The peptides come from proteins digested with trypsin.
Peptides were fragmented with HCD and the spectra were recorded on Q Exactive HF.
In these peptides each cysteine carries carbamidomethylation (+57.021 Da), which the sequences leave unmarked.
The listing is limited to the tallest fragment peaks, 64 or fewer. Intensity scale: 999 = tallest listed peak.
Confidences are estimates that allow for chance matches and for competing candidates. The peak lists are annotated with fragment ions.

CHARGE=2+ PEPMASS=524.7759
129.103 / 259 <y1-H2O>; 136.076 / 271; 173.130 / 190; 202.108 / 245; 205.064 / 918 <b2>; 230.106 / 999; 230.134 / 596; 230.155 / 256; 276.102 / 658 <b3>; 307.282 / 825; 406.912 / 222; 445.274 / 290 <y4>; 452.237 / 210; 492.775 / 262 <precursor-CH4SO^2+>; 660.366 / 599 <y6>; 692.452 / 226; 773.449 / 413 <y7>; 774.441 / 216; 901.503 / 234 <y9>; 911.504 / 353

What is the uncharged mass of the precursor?
The neutral mass is 1047.537 Da, from (m/z − 1.00728) × 2.

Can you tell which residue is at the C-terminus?
Lysine, K.

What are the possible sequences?
M(ox)GAISQANIK
Confidence: confident
Competing matches: nothing close

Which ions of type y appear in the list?
y4, y6, y7 and y9.

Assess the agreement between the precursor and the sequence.
-1.0 ppm, based on a calculated m/z of 524.7764.